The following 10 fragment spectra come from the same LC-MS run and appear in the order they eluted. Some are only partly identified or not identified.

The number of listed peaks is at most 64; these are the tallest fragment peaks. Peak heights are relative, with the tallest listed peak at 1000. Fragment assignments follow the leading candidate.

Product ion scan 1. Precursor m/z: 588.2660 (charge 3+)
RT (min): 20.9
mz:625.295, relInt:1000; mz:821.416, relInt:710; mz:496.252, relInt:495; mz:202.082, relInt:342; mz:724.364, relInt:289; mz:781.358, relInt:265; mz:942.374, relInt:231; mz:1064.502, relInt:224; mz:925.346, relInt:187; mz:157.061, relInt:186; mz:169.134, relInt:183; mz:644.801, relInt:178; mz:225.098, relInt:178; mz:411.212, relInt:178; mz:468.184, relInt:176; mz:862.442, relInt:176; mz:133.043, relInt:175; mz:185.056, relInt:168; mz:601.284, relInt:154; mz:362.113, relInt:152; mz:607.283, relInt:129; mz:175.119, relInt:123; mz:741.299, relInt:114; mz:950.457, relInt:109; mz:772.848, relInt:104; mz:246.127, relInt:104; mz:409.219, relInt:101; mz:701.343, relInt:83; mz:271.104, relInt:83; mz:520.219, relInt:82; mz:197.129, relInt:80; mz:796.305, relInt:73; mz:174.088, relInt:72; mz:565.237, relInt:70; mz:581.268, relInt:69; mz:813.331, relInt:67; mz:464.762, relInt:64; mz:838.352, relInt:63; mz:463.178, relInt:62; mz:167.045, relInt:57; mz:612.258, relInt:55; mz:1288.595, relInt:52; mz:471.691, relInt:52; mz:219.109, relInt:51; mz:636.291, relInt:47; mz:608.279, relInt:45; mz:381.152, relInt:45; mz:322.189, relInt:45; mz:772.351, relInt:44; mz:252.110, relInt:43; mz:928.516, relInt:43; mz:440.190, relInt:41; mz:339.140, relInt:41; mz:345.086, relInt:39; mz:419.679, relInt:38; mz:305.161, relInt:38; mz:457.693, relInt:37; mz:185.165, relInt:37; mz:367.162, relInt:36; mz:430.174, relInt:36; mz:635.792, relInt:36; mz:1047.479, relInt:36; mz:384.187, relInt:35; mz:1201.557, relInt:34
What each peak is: -
Best candidate: none found
Observed mass: 1761.776 Da

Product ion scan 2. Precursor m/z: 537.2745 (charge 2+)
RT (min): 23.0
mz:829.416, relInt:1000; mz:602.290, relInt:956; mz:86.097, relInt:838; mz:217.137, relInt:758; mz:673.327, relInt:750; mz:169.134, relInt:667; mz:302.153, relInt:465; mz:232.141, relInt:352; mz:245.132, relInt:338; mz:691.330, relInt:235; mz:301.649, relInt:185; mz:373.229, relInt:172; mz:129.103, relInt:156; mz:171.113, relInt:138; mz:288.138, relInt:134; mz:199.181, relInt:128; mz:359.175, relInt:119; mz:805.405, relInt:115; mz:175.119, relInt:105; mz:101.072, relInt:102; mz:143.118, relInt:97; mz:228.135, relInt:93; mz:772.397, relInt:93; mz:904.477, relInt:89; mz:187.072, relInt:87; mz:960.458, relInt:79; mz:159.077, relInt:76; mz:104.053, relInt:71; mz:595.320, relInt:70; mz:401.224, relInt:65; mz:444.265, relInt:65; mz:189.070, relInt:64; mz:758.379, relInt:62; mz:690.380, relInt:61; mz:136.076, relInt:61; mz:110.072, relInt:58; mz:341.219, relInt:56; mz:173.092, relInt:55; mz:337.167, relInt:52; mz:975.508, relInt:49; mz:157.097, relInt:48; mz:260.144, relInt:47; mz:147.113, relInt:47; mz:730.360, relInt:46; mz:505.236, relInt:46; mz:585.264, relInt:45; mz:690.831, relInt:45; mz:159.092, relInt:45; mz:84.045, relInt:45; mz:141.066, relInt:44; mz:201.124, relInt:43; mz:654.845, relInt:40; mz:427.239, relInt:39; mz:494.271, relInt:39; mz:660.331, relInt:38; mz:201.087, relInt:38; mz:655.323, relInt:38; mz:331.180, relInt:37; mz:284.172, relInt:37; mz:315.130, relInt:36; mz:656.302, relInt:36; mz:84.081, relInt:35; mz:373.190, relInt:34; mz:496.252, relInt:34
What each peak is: -
Best candidate: no peptide assigned
Observed mass: 1072.534 Da

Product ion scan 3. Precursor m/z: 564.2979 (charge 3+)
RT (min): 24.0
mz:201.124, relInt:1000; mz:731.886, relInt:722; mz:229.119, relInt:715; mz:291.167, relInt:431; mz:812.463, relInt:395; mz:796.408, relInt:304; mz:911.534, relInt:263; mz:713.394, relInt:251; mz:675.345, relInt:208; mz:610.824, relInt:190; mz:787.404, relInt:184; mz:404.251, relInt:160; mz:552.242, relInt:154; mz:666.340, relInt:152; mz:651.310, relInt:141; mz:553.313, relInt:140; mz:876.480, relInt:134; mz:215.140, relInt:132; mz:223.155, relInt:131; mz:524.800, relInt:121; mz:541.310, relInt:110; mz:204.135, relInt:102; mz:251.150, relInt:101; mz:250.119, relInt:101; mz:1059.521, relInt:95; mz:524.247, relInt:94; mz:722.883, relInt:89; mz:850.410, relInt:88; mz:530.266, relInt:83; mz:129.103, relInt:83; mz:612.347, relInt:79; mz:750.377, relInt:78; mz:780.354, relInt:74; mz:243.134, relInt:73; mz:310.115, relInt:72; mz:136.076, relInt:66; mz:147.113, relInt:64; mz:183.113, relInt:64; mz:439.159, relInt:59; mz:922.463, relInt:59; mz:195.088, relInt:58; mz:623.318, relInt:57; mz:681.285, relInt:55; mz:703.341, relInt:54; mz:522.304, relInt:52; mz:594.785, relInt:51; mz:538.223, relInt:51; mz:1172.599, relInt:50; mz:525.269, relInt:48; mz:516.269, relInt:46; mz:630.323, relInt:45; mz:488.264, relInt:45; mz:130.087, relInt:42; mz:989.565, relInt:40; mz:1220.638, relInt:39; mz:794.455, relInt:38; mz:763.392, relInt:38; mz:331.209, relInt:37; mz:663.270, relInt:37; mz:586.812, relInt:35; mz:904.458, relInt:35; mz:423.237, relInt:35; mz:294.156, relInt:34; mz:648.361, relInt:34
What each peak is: -
Best candidate: no peptide assigned
Observed mass: 1689.872 Da

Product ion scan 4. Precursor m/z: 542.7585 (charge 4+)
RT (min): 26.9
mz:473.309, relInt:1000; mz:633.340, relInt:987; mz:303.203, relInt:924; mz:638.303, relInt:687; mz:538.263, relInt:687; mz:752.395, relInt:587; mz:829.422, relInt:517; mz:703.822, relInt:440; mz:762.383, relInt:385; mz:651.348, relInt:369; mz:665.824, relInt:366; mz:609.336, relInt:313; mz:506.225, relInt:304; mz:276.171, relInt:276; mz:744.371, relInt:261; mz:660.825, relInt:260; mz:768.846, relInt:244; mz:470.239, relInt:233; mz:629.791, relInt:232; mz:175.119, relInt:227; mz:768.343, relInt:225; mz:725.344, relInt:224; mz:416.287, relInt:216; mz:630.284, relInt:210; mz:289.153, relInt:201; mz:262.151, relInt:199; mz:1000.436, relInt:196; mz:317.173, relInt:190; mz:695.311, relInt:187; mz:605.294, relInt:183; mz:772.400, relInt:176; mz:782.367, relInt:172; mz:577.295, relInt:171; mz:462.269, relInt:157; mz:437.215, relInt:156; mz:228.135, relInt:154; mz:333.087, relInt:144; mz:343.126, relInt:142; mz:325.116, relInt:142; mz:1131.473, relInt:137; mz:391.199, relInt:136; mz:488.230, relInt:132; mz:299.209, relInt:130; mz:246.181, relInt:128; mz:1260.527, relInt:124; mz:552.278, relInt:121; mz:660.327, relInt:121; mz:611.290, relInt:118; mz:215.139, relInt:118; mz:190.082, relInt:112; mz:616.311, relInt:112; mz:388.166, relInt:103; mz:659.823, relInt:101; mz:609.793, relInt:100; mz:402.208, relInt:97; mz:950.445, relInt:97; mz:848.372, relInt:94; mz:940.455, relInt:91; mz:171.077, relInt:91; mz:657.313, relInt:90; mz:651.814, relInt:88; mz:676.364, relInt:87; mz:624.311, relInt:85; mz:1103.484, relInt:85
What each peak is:
mz,ion
246.181,y2 +VK
303.203,y3 +G
416.287,y4 +I
473.309,y5 +G
633.340,y6 +C(cam)
317.173,y6++
762.383,y7 +E
950.445,y9 +GM
660.327,y12++ +VRN
276.171,b2 +FK
391.199,b3 +D
506.225,b4 +D
605.294,b5 +V
848.372,b7 +NE
552.278,b9++ +VR
616.311,y6-NH3
744.371,y7-H2O
651.814,y12-NH3++
577.295,a5
228.135,int GIG
388.166,int C(cam)GIG
660.825,y12++ isotope
Best candidate: FKDDVNEVRNGMEC(cam)GIGVK isolated at M+1
How sure: 90%
Formula: C90H147N27O31S2
Observed mass: 2167.005 Da (M+1 peak)

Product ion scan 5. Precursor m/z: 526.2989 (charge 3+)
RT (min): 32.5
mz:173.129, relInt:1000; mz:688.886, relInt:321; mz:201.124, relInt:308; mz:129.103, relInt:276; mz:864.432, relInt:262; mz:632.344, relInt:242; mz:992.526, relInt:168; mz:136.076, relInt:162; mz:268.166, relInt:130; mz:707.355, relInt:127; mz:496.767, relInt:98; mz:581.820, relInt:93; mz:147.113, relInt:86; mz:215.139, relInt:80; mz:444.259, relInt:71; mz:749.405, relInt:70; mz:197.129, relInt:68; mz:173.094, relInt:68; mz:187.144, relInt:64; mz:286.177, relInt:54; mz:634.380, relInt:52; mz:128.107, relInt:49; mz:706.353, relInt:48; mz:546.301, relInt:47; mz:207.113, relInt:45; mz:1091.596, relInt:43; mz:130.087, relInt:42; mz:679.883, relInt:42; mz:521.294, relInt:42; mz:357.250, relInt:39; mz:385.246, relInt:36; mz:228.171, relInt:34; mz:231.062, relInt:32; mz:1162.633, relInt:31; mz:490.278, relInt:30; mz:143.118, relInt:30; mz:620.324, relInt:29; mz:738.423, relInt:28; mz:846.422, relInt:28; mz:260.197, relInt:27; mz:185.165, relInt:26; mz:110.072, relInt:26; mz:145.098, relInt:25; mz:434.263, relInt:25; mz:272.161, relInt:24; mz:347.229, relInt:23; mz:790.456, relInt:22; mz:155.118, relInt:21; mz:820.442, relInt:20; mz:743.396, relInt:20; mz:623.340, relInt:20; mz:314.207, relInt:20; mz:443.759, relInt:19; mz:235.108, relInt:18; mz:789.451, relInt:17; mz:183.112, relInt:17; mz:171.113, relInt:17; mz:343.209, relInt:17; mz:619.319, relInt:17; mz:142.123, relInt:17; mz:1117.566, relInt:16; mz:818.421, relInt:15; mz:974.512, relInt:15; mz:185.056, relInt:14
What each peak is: -
Best candidate: none found
Observed mass: 1575.875 Da

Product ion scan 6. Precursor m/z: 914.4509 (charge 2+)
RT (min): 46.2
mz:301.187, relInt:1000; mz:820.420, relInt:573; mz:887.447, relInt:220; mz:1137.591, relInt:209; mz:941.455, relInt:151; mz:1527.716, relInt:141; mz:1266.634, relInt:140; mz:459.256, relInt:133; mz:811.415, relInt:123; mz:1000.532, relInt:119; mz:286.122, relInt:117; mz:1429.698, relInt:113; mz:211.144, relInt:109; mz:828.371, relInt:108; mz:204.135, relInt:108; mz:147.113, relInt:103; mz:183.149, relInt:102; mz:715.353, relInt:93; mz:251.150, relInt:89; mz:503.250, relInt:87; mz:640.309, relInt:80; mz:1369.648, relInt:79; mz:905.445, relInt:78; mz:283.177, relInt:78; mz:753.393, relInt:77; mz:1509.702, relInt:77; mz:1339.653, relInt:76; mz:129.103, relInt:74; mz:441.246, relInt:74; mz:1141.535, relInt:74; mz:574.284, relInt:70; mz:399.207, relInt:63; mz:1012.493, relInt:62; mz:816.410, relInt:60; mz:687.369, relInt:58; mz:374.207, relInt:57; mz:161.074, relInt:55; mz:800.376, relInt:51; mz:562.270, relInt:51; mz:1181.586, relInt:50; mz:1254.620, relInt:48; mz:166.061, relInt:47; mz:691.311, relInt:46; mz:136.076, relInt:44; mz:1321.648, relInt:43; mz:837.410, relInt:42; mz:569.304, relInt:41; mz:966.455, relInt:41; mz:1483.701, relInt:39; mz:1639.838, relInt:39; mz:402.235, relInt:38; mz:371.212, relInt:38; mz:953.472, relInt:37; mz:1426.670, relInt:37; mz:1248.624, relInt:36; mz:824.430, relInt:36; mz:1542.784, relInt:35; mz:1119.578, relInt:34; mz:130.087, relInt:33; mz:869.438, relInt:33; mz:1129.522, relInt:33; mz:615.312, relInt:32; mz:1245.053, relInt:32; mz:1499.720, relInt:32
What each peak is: -
Best candidate: unassigned
Observed mass: 1826.887 Da

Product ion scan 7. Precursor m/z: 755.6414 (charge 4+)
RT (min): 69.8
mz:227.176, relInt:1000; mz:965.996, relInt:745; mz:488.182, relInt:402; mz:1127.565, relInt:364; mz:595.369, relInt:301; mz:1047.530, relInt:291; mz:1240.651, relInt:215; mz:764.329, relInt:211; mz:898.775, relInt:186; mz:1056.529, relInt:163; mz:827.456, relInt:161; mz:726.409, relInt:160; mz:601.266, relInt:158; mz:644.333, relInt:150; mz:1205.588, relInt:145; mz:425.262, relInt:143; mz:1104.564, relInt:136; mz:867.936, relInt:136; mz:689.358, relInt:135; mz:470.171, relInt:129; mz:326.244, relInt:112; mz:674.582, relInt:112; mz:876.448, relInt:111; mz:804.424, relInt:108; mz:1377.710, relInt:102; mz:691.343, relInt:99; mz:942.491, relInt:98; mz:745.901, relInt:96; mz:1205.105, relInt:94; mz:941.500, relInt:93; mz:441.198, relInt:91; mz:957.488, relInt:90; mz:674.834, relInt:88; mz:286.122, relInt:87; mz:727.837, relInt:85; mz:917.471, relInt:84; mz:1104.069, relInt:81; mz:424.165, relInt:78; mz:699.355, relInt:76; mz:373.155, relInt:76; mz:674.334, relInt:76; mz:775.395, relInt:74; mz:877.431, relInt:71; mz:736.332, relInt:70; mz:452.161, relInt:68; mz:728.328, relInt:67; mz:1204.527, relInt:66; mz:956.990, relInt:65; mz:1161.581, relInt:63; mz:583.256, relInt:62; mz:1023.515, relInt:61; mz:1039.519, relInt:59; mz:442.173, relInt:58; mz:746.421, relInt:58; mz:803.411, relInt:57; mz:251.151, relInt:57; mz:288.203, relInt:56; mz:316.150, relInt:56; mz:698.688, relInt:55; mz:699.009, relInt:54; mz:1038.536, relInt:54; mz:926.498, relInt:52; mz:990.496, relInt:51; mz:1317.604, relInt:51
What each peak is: -
Best candidate: no peptide assigned
Observed mass: 3018.536 Da

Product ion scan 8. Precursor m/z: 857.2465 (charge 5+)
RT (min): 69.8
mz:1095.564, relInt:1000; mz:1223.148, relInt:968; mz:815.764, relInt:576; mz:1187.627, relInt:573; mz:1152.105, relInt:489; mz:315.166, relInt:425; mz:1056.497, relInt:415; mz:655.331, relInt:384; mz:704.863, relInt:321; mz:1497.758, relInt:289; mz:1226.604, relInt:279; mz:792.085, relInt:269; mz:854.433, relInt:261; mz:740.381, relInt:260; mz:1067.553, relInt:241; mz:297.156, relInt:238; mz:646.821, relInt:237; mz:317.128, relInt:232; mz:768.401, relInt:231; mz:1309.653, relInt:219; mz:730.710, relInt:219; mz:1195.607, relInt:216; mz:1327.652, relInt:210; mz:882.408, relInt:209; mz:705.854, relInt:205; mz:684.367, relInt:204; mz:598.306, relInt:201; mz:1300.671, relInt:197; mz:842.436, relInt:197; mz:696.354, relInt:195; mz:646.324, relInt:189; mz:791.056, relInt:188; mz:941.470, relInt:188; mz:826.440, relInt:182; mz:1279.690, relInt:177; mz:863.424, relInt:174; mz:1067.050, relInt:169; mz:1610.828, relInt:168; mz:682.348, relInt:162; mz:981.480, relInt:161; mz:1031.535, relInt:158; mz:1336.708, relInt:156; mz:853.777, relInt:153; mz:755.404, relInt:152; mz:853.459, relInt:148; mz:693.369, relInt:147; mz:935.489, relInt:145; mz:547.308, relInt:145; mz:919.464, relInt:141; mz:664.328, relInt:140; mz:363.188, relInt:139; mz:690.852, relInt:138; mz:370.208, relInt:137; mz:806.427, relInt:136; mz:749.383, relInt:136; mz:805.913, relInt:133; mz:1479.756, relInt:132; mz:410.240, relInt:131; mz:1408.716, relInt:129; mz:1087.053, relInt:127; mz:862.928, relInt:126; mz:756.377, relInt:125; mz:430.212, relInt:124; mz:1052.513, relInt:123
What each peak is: -
Best candidate: unidentified
Observed mass: 4281.196 Da

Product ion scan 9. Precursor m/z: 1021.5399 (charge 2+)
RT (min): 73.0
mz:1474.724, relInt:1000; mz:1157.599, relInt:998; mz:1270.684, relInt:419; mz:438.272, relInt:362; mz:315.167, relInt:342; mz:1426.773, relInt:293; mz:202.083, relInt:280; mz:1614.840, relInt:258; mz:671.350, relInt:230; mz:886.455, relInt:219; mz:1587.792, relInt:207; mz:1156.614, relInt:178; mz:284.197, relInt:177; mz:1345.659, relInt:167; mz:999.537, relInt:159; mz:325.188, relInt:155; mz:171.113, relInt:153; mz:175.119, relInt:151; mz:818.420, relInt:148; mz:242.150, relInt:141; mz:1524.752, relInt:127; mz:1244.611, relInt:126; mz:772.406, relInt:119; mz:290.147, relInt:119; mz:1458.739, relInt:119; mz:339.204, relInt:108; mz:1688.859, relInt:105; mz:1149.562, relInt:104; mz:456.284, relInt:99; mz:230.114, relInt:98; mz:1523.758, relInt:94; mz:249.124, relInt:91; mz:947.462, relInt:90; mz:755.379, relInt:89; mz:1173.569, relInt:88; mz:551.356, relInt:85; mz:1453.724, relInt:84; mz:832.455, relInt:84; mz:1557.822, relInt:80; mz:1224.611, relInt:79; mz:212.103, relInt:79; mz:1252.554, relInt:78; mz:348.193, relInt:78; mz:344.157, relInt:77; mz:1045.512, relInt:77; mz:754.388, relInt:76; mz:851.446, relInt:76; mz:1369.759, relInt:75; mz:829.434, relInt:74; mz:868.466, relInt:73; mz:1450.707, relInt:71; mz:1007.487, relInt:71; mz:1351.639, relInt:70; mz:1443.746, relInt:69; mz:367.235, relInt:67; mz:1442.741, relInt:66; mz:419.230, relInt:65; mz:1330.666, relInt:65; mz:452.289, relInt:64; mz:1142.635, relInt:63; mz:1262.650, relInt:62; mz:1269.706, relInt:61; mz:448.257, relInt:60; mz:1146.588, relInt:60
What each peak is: -
Best candidate: no peptide assigned
Observed mass: 2041.065 Da

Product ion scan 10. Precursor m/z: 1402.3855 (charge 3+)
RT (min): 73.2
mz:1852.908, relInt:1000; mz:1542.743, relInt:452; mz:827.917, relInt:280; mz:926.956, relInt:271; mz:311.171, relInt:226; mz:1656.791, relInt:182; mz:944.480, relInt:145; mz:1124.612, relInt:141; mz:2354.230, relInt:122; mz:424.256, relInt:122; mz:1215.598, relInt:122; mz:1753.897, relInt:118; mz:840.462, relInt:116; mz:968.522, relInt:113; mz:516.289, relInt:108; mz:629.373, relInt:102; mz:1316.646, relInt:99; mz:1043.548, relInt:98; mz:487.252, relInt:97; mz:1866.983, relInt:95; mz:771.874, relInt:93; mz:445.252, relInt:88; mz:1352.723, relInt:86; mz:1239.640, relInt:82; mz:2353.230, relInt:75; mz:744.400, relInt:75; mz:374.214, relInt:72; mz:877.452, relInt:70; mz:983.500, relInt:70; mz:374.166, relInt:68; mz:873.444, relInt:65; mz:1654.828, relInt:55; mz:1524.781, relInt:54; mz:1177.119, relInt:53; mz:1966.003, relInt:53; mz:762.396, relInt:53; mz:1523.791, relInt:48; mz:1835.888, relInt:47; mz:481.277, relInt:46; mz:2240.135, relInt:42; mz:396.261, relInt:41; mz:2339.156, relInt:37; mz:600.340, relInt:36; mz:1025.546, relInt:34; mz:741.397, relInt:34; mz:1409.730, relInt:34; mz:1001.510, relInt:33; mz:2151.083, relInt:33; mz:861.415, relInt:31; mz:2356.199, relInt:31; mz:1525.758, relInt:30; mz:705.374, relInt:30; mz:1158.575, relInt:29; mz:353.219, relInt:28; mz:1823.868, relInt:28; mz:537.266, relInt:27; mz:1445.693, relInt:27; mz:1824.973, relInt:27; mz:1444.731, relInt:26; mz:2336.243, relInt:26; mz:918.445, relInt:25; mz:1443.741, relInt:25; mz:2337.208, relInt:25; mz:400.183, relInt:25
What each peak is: -
Best candidate: unknown
Observed mass: 4204.135 Da

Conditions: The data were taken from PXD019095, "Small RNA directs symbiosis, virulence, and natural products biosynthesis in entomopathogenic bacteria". The sample was obtained from Photorhabdus laumondii. The digest was prepared with trypsin. Mass spectrometer: Q Exactive.